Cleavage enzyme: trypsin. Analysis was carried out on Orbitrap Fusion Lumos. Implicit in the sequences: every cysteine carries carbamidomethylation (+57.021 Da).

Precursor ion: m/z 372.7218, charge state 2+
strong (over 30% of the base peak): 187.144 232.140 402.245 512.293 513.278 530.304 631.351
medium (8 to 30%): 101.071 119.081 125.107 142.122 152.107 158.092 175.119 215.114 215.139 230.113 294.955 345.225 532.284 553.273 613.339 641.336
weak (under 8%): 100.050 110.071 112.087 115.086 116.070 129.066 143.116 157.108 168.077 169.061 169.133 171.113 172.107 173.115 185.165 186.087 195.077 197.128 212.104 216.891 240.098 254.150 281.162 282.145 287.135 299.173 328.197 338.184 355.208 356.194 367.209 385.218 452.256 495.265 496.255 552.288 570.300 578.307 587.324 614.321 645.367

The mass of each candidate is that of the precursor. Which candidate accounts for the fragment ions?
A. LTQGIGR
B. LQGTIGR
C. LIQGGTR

A. b and y ions matched: 7 for A, 5 for B and 2 for C.

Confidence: very strong
Interpreted peaks:
402.245 y4+
530.304 y5+
631.351 y6+
513.278 y5-NH3+
187.144 a2+
232.140 y2+
175.119 y1+
215.114 y2-NH3+
101.071 Q immonium
215.139 b2+
158.092 y1-NH3+
345.225 y3+
613.339 y6-H2O+
230.113 int(TQ)
197.128 b2-H2O+
385.218 y4-NH3+
186.087 int(QG)
287.135 int(TQG)
328.197 y3-NH3+
299.173 int(QGI)
143.116 int(GI-CO)
112.087 R-NH3 immonium
356.194 int(QGIG)
212.104 int(TQ-H2O)
171.113 int(GI)
614.321 y6-NH3+
157.108 y1-H2O+